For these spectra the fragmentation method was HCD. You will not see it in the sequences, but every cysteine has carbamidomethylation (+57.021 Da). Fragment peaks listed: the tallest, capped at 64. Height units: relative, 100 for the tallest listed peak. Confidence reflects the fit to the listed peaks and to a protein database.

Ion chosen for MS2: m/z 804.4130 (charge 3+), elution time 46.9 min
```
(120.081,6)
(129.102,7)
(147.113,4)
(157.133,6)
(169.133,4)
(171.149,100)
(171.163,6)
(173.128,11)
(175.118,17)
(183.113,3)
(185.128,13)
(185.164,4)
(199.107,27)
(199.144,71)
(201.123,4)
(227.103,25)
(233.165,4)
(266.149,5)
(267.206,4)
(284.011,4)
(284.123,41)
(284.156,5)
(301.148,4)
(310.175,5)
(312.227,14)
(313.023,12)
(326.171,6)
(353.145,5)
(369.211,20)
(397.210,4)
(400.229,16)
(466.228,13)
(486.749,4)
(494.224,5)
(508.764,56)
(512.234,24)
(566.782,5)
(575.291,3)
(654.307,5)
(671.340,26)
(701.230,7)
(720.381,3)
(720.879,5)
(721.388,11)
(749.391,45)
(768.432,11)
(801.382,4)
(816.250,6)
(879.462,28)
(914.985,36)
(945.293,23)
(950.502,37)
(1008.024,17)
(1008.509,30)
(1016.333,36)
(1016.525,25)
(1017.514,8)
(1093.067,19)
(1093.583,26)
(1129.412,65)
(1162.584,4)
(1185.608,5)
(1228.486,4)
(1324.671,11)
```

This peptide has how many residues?
Residue count: 24.

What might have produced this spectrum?
1. PEGLDAAFIGVPLDTGTSNRPGAR, secure, 99%

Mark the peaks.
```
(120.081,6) [immonium F]
(129.102,7) [?]
(147.113,4) [?]
(157.133,6) [?]
(169.133,4) [?]
(171.149,100) [?]
(171.163,6) [?]
(173.128,11) [?]
(175.118,17) [y1+]
(183.113,3) [?]
(185.128,13) [?]
(185.164,4) [?]
(199.107,27) [a2+]
(199.144,71) [?]
(201.123,4) [?]
(227.103,25) [b2+]
(233.165,4) [?]
(266.149,5) [?]
(267.206,4) [?]
(284.011,4) [?]
(284.123,41) [b3+]
(284.156,5) [?]
(301.148,4) [?]
(310.175,5) [?]
(312.227,14) [?]
(313.023,12) [?]
(326.171,6) [int. PLD]
(353.145,5) [?]
(369.211,20) [a4+]
(397.210,4) [b4+]
(400.229,16) [y4+]
(466.228,13) [?]
(486.749,4) [?]
(494.224,5) [b5-H2O+]
(508.764,56) [y10++]
(512.234,24) [b5+]
(566.782,5) [?]
(575.291,3) [?]
(654.307,5) [b7+]
(671.340,26) [y13++]
(701.230,7) [?]
(720.381,3) [?]
(720.879,5) [y14++]
(721.388,11) [?]
(749.391,45) [y15++]
(768.432,11) [?]
(801.382,4) [b8+]
(816.250,6) [?]
(879.462,28) [y17++]
(914.985,36) [y18++]
(945.293,23) [?]
(950.502,37) [y19++]
(1008.024,17) [y20++]
(1008.509,30) [?]
(1016.333,36) [?]
(1016.525,25) [y10+]
(1017.514,8) [?]
(1093.067,19) [y22++]
(1093.583,26) [?]
(1129.412,65) [?]
(1162.584,4) [?]
(1185.608,5) [?]
(1228.486,4) [?]
(1324.671,11) [?]
```